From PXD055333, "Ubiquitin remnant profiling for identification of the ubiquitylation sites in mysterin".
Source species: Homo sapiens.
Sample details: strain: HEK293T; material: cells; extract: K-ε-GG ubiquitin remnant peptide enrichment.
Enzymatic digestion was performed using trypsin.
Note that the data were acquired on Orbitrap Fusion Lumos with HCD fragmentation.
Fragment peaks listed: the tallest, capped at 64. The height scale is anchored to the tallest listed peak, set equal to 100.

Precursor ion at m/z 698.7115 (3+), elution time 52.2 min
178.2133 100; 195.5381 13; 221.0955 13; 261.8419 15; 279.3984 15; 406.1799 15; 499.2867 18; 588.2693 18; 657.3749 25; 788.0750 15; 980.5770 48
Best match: GQVK(+114.04)PSTSSQPILSAPGPTK
Reliability: tentative
Assignments:
- 980.5770: y10
- 499.2867: y5